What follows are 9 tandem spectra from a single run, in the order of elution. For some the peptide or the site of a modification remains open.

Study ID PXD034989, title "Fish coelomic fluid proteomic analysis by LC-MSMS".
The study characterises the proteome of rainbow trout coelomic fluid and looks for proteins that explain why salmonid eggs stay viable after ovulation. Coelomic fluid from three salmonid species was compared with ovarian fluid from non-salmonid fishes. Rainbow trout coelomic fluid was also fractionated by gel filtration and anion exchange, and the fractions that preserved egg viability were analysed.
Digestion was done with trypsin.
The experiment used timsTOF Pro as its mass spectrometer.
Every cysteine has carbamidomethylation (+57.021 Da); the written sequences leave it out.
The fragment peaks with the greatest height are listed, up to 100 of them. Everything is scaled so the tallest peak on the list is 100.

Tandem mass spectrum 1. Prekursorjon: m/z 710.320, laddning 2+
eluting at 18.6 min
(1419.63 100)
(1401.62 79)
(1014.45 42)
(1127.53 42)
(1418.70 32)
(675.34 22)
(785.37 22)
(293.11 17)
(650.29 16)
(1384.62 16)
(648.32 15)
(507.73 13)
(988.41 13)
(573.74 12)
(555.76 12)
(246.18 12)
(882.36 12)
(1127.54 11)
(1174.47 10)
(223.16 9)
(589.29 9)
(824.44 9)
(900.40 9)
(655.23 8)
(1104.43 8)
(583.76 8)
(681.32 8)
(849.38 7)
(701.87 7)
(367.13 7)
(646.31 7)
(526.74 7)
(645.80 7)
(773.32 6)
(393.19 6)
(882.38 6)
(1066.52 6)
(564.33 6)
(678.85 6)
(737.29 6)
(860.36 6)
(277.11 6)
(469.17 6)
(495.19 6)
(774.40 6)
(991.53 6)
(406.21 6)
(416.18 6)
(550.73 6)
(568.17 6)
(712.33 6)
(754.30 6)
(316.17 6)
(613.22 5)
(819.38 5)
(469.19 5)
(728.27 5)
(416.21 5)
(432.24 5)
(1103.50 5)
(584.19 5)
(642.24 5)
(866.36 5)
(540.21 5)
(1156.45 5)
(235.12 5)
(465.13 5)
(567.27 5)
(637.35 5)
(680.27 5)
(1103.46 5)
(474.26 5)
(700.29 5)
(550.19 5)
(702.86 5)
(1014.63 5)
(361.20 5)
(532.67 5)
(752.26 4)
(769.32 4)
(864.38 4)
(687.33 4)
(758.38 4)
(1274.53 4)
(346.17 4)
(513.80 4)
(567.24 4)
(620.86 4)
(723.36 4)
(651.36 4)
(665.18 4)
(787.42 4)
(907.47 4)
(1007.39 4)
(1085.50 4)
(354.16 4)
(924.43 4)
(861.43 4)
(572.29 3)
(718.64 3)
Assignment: EYLNDHSEDAVK (0.99)
Share of listed intensity explained: 37%
Assigned peaks:
mz,ion
246.18,y2
293.11,b2
393.19,y7++
432.24,y4
469.17,DHSE internal
507.73,y9++
555.76,y10-NH3++
645.80,y11++
648.32,y6
754.30,b6-H2O
785.37,y7
882.38,y8-H2O
900.40,y8
988.41,b8
1014.45,y9
1127.53,y10
1156.45,b10-H2O
1174.47,b10
1419.63,precursor

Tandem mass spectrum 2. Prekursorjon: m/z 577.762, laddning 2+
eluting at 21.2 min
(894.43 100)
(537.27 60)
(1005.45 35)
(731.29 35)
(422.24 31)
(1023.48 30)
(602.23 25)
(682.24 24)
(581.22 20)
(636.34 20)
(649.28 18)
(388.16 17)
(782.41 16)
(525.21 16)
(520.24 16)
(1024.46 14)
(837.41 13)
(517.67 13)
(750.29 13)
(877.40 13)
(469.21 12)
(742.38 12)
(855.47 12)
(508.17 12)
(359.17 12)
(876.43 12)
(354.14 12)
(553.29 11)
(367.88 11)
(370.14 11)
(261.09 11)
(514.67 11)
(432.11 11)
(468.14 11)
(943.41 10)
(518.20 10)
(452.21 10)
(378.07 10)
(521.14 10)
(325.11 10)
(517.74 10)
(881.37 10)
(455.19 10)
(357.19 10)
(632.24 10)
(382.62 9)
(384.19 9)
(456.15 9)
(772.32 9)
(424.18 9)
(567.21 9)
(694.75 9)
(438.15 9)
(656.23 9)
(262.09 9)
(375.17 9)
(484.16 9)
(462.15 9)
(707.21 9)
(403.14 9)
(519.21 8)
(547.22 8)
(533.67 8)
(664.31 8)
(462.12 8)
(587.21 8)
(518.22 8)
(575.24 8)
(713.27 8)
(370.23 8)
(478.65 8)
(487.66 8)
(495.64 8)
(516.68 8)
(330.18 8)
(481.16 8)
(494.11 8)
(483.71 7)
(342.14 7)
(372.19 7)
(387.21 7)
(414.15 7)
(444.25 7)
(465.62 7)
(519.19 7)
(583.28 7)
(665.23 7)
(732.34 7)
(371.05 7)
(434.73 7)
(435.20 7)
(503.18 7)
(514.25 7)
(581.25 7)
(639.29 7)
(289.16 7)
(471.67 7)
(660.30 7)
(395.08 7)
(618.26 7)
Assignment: MEGSNVDFQK (0.99)
Share of listed intensity explained: 29%
Assigned peaks:
mz,ion
261.09,b2
422.24,y3
519.19,b5
520.24,y4-NH3
537.27,y4
618.26,b6
636.34,y5
837.41,y7
876.43,y8-H2O
877.40,y8-NH3
894.43,y8
1005.45,y9-H2O
1023.48,y9

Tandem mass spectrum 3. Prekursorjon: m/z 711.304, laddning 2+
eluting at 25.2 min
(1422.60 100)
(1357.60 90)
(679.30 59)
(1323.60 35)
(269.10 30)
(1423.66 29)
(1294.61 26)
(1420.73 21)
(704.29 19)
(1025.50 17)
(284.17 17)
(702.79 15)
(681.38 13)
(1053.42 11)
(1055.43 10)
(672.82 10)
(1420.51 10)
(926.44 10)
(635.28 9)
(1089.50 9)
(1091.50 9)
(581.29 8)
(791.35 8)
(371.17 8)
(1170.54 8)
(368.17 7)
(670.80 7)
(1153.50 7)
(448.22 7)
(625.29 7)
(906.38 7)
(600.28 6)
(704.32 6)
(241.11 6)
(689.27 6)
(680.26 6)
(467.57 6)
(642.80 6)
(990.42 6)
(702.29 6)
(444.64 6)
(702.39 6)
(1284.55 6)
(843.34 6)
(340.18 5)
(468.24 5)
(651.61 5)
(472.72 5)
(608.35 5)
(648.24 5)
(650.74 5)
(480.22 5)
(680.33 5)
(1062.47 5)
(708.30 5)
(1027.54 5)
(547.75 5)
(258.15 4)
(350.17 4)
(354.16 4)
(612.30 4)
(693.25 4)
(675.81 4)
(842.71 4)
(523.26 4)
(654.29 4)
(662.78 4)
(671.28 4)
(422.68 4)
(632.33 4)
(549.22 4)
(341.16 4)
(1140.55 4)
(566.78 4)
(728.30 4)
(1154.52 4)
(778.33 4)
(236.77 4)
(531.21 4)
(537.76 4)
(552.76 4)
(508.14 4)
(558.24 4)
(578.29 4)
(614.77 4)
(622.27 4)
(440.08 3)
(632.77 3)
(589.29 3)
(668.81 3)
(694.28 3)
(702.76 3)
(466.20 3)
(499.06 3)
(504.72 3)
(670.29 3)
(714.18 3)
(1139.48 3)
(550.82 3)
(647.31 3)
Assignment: HMVNVDM(+15.99)MM(+15.99)GPK (0.80); else HMVNVDMM(+15.99)M(+15.99)GPK (0.05); else another sequence or form (0.15)
The doubt is over which residue is modified.
Assigned peaks under the best match:
mz,ion
241.11,a2
269.10,b2
340.18,a3
350.17,b3-H2O
368.17,b3
448.22,y4
581.29,b5
679.30,precursor-CH4SO++
702.29,precursor-H2O++
702.79,precursor-NH3++
843.34,b7
1089.50,y10-CH4SO
1153.50,y10
1284.55,y11

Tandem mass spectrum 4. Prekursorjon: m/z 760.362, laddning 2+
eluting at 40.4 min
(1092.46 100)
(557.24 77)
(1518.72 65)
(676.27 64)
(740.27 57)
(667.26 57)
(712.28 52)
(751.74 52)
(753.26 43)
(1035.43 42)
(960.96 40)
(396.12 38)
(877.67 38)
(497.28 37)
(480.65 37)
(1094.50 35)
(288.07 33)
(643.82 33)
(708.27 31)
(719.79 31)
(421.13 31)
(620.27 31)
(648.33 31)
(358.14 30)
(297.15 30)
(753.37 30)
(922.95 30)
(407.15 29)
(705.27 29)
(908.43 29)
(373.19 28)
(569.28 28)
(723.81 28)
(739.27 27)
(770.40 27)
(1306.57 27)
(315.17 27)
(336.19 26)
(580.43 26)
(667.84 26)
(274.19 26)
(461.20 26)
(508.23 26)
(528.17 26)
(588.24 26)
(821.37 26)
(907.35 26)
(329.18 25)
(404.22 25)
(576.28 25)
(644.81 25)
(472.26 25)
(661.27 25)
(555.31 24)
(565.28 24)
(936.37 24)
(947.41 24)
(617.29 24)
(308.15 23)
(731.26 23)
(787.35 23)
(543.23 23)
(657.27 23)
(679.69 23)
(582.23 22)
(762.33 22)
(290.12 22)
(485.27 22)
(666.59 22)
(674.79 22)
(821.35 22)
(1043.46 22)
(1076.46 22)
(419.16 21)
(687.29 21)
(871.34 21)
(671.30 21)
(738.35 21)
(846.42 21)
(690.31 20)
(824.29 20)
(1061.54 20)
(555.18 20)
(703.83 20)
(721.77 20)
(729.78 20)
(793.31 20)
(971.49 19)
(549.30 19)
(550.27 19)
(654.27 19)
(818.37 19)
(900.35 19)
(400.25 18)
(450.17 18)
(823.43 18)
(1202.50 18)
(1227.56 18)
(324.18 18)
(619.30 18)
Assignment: ITNVGVDTYYSCK (0.90)
Share of listed intensity explained: 12%
Assigned peaks:
mz,ion
290.12,y2-NH3
329.18,b3
485.27,b5
557.24,y4
703.83,y12++
821.35,y6
936.37,y7
1035.43,y8
1092.46,y9

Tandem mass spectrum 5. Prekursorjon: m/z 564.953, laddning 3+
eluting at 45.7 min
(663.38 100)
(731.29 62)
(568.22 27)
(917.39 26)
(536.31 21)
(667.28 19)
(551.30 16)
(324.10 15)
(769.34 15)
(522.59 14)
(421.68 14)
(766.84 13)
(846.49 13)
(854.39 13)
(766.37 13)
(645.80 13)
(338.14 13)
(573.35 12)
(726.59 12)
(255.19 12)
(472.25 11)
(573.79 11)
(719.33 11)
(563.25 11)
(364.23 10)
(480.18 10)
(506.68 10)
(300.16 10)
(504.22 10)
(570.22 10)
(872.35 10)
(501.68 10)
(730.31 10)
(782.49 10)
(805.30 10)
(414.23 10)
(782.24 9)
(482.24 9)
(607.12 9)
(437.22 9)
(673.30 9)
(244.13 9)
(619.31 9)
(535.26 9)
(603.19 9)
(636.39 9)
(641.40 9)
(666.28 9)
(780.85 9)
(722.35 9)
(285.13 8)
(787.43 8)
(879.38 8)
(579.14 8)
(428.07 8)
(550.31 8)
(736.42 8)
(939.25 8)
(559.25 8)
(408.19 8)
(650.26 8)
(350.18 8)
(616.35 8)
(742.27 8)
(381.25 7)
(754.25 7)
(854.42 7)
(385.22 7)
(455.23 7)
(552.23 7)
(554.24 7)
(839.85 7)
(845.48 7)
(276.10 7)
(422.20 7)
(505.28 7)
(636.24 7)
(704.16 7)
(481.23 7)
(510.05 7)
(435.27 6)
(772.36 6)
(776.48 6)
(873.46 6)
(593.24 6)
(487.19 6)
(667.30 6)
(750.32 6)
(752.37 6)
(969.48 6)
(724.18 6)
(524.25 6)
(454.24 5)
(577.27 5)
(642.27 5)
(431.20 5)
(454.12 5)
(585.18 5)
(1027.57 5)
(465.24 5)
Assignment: ILHAEVISVYCM(+15.99)NK (0.99)
Share of listed intensity explained: 29%
Assigned peaks:
mz,ion
244.13,y2-NH3
276.10,y4-NH3++
338.14,HAE internal
364.23,b3
408.19,y3
435.27,b4
437.22,HAEV internal
568.22,y4
663.38,b6
667.28,y5-CH4SO
731.29,y5
776.48,b7
845.48,b8-H2O
917.39,y7

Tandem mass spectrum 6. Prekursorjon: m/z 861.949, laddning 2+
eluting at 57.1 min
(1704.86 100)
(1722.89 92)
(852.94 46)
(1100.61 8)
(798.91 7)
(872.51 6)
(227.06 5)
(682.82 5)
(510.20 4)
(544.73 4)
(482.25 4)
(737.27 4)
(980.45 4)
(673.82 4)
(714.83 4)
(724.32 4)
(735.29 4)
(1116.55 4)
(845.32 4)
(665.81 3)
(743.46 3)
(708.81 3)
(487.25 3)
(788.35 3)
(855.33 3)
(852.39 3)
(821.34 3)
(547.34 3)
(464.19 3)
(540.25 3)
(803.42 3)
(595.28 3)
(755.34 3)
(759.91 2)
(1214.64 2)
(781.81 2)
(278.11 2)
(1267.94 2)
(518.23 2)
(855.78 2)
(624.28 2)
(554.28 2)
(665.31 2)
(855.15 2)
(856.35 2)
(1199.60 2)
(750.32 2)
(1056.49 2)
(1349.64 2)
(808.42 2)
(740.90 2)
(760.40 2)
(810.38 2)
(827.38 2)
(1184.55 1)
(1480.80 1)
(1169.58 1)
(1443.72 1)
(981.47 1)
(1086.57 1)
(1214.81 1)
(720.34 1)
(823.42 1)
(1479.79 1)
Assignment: QDEHLEVEPVTSVLK (0.99)
Share of listed intensity explained: 44%
Assigned peaks:
mz,ion
510.20,b4
547.34,y5
673.82,b12-H2O++
682.82,b12++
735.29,b6-NH3
743.46,y7
852.94,precursor-H2O++
872.51,y8
1100.61,y10
1479.79,y13
1480.80,y13 isotope
1722.89,precursor

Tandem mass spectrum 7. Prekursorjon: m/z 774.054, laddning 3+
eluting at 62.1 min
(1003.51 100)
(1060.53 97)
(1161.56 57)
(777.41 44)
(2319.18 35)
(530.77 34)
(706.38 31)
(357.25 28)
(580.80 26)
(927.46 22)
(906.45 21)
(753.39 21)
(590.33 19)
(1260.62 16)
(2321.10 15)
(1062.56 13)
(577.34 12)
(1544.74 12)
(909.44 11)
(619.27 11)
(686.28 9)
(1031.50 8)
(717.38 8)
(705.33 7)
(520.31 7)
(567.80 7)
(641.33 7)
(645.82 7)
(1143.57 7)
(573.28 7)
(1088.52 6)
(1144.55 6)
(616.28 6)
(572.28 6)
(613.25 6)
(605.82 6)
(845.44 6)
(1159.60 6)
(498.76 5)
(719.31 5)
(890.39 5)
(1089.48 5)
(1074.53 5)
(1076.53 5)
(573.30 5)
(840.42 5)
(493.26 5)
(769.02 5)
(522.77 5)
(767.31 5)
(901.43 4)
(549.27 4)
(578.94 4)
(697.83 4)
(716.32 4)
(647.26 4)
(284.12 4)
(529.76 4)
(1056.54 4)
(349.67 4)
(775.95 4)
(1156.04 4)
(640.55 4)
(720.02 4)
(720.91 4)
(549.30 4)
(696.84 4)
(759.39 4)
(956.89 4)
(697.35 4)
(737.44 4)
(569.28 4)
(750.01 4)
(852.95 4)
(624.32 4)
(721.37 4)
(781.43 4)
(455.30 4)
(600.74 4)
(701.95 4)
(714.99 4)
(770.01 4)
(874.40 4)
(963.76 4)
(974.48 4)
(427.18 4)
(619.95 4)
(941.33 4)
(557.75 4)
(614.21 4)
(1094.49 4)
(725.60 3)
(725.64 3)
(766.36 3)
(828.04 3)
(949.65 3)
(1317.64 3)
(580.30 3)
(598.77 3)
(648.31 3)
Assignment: KVYAQYSSFSVGPEAEGYPLK (0.99)
Share of listed intensity explained: 57%
Assigned peaks:
mz,ion
284.12,GPE internal
357.25,y3
493.26,y9-H2O++
520.31,y4
530.77,y10++
572.28,b10-H2O++
573.30,b5-NH3
577.34,y5
580.30,y11++
590.33,b5
647.26,PEAEGY internal
697.35,y13++
706.38,y6
753.39,b6
777.41,y7
840.42,b7
906.45,y8
909.44,b8-H2O
927.46,b8
1003.51,y9
1060.53,y10
1074.53,b9
1159.60,y11
1161.56,b10
1260.62,b11
1317.64,b12

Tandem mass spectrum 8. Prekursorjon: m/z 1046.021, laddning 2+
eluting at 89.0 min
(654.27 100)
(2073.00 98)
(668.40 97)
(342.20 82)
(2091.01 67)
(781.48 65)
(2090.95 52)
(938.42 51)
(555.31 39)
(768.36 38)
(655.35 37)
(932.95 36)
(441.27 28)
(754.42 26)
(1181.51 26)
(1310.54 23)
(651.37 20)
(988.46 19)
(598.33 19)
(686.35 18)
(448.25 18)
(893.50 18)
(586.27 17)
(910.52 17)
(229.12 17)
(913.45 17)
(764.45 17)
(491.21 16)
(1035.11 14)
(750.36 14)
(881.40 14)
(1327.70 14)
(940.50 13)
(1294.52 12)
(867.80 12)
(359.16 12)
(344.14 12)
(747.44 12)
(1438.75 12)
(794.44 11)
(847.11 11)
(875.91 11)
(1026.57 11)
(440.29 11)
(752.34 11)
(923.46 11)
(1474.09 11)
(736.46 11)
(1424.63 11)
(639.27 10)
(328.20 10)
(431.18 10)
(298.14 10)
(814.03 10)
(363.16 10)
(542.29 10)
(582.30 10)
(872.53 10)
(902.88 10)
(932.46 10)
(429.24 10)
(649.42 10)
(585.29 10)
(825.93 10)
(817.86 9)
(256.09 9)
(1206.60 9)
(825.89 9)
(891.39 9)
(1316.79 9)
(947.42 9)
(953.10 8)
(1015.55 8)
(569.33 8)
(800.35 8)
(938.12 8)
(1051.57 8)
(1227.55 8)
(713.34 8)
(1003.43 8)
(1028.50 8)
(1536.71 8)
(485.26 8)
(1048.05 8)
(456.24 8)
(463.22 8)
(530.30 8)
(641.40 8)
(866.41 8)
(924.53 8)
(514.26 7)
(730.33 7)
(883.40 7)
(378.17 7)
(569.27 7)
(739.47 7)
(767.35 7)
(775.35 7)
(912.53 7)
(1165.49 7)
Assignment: DLLVNLLEENGNIYNDDK (0.99)
Share of listed intensity explained: 44%
Assigned peaks:
mz,ion
229.12,b2
342.20,b3
359.16,y3-H2O
440.29,LLVN internal
441.27,b4
485.26,LLEE internal
491.21,y4
555.31,b5
651.37,b6-NH3
654.27,y5
668.40,b6
764.45,b7-NH3
767.35,y6
781.48,b7
825.89,y14++
866.41,y15-H2O++
881.40,y7
893.50,b8-NH3
910.52,b8
923.46,y16-NH3++
938.42,y8
1181.51,y10
1310.54,y11
1536.71,y13
2091.01,precursor

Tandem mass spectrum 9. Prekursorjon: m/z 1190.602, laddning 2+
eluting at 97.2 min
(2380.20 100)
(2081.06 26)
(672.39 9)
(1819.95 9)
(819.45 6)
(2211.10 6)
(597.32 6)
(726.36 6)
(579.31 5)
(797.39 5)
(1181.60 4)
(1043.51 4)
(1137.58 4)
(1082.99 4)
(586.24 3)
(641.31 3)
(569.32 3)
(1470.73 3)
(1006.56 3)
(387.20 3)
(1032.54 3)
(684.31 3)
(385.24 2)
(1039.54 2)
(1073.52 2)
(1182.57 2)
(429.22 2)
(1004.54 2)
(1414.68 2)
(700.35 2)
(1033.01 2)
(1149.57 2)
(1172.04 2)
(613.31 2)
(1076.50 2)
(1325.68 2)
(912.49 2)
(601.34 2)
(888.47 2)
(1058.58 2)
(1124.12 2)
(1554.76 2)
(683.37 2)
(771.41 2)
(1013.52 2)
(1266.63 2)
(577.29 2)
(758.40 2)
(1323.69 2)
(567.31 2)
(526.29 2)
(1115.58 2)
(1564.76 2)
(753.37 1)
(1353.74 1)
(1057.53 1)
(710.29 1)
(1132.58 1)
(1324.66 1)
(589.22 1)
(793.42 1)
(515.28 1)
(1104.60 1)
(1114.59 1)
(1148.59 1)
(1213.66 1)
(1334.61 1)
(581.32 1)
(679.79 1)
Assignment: GLEPTVEALFGENGFFPDTVLK (0.90)
Share of listed intensity explained: 61%
Assigned peaks:
mz,ion
579.31,b6-H2O
597.32,b6
672.39,y6
726.36,b7
797.39,b8
819.45,y7
1032.54,y19-NH3++
1039.54,b10-H2O
1114.59,b11
1137.58,y10
1181.60,precursor-H2O++
1266.63,y11
1414.68,b14
1470.73,y13
2081.06,y19
2380.20,precursor